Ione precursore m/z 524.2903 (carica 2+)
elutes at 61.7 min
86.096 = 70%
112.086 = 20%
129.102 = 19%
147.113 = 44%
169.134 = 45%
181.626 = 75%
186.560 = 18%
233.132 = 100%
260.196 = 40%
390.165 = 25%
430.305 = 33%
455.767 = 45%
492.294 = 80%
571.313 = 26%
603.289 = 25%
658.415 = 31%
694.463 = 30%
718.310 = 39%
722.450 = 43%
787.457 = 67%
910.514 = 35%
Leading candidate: M(ox)LEEVGILK
ID confidence: firm
Other contenders: -
PTMs: oxidation on M1; Elemental formula: C46H82N10O15S; Monoisotopic mass: 1046.5682 Da; Precursor mass error: -2.0 ppm
Ion assignments: a2+ (233.132); precursor-CH4SO++ (492.294); L/I immonium (86.096); y7+ (787.457); y1+ (147.113); y2+ (260.196); y4+ (430.305); y6+ (658.415); b3+ (390.165); y1-H2O+ (129.102)

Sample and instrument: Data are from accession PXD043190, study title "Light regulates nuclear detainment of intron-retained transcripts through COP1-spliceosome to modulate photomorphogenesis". Species of origin: Arabidopsis thaliana. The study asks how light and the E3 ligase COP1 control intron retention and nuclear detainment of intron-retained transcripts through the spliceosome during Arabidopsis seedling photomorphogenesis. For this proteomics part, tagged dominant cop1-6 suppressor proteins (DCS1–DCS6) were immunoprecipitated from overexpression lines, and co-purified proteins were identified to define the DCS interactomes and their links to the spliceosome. Sample conditions: genotype: DCS1 overexpression (YFP tag); treatment: immunoprecipitation bait DCS1 (YFP tag). Protease: trypsin. The fragmentation method was HCD, and the measurements were made on Orbitrap Fusion.